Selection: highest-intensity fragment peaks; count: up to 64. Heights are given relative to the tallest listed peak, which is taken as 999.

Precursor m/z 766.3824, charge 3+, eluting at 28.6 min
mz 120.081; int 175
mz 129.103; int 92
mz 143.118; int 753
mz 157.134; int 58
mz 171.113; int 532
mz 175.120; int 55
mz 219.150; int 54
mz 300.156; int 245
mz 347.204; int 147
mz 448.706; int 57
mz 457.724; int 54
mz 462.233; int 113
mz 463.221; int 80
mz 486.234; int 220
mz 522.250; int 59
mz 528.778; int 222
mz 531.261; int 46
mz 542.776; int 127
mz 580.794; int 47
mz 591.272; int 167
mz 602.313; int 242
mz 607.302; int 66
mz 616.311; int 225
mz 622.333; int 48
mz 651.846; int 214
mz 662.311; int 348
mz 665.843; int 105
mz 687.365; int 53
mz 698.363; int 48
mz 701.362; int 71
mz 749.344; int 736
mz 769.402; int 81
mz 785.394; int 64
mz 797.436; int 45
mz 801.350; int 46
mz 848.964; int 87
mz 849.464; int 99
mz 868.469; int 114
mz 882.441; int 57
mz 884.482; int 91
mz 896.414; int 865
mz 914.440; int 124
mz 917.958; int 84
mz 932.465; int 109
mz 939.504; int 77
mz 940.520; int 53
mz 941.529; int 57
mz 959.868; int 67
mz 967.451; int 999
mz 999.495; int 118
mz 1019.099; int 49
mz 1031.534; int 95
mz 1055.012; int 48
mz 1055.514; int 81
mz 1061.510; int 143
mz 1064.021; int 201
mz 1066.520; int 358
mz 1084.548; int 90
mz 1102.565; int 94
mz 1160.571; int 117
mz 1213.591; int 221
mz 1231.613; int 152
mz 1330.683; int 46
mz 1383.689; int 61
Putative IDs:
* AVEYAKDHGLFVAFSAEDATR | confident
Modified residues: none | Formula: C103H153N27O33 | Precursor error: +5.6 ppm | Cleavages seen: 16 of 20 | Protein: 2-oxosuberate synthase, first step (aksA, Q6M0W5) | Residues: 134-154 | Species: Methanococcus maripaludis | Neutral mass: 2296.125 Da | Order not fixed by the main ion series: A1-V2, K6-H8, A19-T20
Identified fragments:
mz 120.081; int 175; ann Imm-F
mz 129.103; int 92; ann unassigned
mz 143.118; int 753; ann a2
mz 157.134; int 58; ann unassigned
mz 171.113; int 532; ann b2
mz 175.120; int 55; ann y1
mz 219.150; int 54; ann unassigned
mz 300.156; int 245; ann b3
mz 347.204; int 147; ann y3
mz 448.706; int 57; ann y8(2+)
mz 457.724; int 54; ann b8(2+)
mz 462.233; int 113; ann y4
mz 463.221; int 80; ann b4
mz 486.234; int 220; ann b9(2+)
mz 522.250; int 59; ann unassigned
mz 528.778; int 222; ann unassigned
mz 531.261; int 46; ann unassigned
mz 542.776; int 127; ann b10(2+)
mz 580.794; int 47; ann unassigned
mz 591.272; int 167; ann y5
mz 602.313; int 242; ann unassigned
mz 607.302; int 66; ann y11(2+)
mz 616.311; int 225; ann b11(2+)
mz 622.333; int 48; ann unassigned
mz 651.846; int 214; ann unassigned
mz 662.311; int 348; ann y6
mz 665.843; int 105; ann b12(2+)
mz 687.365; int 53; ann unassigned
mz 698.363; int 48; ann unassigned
mz 701.362; int 71; ann b13(2+)
mz 749.344; int 736; ann y7
mz 769.402; int 81; ann unassigned
mz 785.394; int 64; ann unassigned
mz 797.436; int 45; ann unassigned
mz 801.350; int 46; ann unassigned
mz 848.964; int 87; ann unassigned
mz 849.464; int 99; ann unassigned
mz 868.469; int 114; ann unassigned
mz 882.441; int 57; ann y16(2+)
mz 884.482; int 91; ann unassigned
mz 896.414; int 865; ann y8
mz 914.440; int 124; ann b8
mz 917.958; int 84; ann y17(2+)
mz 932.465; int 109; ann unassigned
mz 939.504; int 77; ann unassigned
mz 940.520; int 53; ann unassigned
mz 941.529; int 57; ann unassigned
mz 959.868; int 67; ann unassigned
mz 967.451; int 999; ann y9
mz 999.495; int 118; ann y18(2+)
mz 1019.099; int 49; ann unassigned
mz 1031.534; int 95; ann unassigned
mz 1055.012; int 48; ann y19-18(2+)
mz 1055.514; int 81; ann y19-18(2+) M+1
mz 1061.510; int 143; ann unassigned
mz 1064.021; int 201; ann y19(2+)
mz 1066.520; int 358; ann y10
mz 1084.548; int 90; ann b10
mz 1102.565; int 94; ann unassigned
mz 1160.571; int 117; ann unassigned
mz 1213.591; int 221; ann y11
mz 1231.613; int 152; ann b11
mz 1330.683; int 46; ann b12
mz 1383.689; int 61; ann y13

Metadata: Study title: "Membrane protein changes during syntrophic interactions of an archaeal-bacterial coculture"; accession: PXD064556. Organisms in this study: Nitratidesulfovibrio vulgaris str. Hildenborough and Methanococcus maripaludis S2. Sample conditions: treatment: monoculture; material: whole cells; medium: CCMA medium, anaerobic, 37 °C; time: stationary phase. Protease: trypsin. Instrument and fragmentation method: Orbitrap Exploris 480, HCD.